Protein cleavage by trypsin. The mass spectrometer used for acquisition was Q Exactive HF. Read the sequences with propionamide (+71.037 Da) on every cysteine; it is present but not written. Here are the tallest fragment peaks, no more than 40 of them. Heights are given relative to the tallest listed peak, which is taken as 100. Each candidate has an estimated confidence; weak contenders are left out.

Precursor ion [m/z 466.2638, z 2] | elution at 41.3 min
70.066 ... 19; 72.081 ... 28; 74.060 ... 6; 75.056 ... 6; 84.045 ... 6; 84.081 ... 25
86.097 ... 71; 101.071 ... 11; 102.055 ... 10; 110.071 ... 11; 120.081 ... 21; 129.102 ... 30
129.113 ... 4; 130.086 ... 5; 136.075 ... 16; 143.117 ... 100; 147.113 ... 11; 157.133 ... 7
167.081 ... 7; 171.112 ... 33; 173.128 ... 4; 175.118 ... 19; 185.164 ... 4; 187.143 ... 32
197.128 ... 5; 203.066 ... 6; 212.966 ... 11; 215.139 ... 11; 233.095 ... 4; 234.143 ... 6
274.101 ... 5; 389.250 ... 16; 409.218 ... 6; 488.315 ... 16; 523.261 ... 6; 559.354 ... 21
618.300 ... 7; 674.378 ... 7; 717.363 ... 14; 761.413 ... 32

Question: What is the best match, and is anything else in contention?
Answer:
#1 GISDAVITR (0.99)

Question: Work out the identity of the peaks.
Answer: 175.118: y1 | 389.250: y3 | 488.315: y4 | 559.354: y5 | 674.378: y6 | 761.413: y7 | 171.112: b2 | 143.117: a2 | 187.143: IT-28 internal | 197.128: IT-18 internal | 203.066: SD internal | 215.139: IT internal | 274.101: SDA internal | 72.081: V immonium | 74.060: T immonium | 86.097: L/I immonium | 129.113: R immonium